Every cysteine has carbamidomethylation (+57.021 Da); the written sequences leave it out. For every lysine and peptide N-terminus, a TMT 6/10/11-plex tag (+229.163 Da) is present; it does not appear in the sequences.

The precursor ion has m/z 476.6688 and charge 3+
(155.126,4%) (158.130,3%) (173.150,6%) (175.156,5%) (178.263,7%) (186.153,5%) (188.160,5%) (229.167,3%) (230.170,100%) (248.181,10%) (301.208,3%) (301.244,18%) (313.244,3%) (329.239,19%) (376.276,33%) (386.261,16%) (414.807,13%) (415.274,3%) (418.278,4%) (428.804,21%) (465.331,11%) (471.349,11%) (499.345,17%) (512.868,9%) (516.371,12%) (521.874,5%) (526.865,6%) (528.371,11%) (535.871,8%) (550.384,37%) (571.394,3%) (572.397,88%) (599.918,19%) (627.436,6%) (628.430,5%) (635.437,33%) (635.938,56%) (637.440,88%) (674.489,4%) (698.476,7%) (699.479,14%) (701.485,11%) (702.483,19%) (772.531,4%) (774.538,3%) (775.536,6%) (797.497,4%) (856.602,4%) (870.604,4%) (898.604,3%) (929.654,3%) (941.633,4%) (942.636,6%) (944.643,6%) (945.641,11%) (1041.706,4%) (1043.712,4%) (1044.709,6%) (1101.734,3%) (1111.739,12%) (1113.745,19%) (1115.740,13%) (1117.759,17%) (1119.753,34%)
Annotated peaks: 376.276 -> y(1), 572.397 -> y(3), 929.654 -> y(4), 465.331 -> y(4) 2+, 521.874 -> y(5) 2+, 550.384 -> y(6) 2+, 329.239 -> b(1), 386.261 -> b(2), 499.345 -> b(3), 856.602 -> b(4), 428.804 -> b(4) 2+, 526.865 -> b(6) 2+, 301.244 -> a(1), 471.349 -> a(3), 528.371 -> internal-GLK, 230.170 -> intact tag
Best hit: VGLKPVK
Confidence in the match: 0.98
Mods: only the fixed ones | Calculated mass: 1426.9844 Da | Bond coverage: 5 of 6 | Precursor neutral mass: 1426.985 Da | Order taken from the database: P5-V6

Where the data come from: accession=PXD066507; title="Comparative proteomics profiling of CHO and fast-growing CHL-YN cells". The biological source of the sample is Cricetulus griseus. Sample conditions: tmt channels: CHO-K1-IgG cells, CHL-YN-IgG cells, lung tissue (triplicates); fraction: 23. Peptides were generated by digestion with trypsin. Spectra from Orbitrap Fusion Lumos, fragmentation method HCD.